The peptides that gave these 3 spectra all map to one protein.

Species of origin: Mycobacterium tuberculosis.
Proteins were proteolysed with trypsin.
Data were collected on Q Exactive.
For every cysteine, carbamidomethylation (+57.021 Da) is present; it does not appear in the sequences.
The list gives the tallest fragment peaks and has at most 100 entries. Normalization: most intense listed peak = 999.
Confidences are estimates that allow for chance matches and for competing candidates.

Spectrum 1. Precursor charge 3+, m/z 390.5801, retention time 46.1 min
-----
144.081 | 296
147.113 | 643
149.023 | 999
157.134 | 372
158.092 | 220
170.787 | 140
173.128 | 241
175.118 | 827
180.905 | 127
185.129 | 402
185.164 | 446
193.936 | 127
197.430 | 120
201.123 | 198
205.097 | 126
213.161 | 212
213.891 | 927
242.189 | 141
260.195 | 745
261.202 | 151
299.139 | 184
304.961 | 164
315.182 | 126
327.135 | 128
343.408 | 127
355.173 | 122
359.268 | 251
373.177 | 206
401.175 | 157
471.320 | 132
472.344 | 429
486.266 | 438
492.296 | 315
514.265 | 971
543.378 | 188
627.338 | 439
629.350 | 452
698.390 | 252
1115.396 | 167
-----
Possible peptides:
1. LRDELALVIK, probability 0.99
Assignments: 147.113: y1 | 260.195: y2 | 359.268: y3 | 472.344: y4 | 543.378: y5 | 514.265: b4 | 627.338: b5 | 698.390: b6 | 486.266: a4 | 401.175: RDE internal

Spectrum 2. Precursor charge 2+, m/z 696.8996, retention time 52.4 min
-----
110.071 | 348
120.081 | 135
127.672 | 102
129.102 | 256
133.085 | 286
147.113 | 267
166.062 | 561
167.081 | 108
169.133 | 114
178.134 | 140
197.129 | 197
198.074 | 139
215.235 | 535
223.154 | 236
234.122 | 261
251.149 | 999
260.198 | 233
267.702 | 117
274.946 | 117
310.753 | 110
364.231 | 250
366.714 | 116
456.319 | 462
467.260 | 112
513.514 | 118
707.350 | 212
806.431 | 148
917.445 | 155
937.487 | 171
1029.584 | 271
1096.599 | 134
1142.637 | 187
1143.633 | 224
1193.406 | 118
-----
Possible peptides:
1. IHLDEVVMPVLK, probability 0.99
Assignments: 147.113: y1 | 260.198: y2 | 456.319: y4 | 1029.584: y9 | 1142.637: y10 | 251.149: b2 | 364.231: b3 | 806.431: b7 | 937.487: b8 | 129.102: y1-H2O | 223.154: a2 | 169.133: PV-CO internal | 197.129: PV internal | 110.071: H immonium | 1143.633: y10+i

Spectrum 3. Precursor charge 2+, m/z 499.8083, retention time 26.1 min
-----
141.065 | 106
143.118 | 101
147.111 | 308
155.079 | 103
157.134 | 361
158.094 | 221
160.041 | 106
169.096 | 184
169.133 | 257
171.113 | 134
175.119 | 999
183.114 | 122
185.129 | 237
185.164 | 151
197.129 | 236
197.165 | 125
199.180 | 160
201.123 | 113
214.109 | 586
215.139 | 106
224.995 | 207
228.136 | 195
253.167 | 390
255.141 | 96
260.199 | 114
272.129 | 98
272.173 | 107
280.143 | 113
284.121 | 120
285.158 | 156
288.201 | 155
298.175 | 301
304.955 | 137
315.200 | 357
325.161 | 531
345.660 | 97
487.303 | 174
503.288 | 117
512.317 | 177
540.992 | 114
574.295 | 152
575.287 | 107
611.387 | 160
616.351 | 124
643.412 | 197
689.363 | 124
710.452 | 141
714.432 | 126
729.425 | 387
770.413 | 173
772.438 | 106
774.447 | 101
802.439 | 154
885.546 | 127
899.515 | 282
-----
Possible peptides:
1. LRLEVVNR, probability 0.99
Assignments: 175.119: y1 | 487.303: y4 | 616.351: y5 | 729.425: y6 | 512.317: b4 | 611.387: b5 | 710.452: b6 | 158.094: y1-NH3 | 253.167: b2-NH3

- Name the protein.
  Putative acyl-[acyl-carrier-protein] desaturase DesA1 (desA1, P9WNZ7).

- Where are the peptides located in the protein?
  LRLEVVNR (132-139), IHLDEVVMPVLK (257-268), LRDELALVIK (285-294).

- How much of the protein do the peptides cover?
  Residues covered: 30; residues in the protein: 338; coverage: 9%.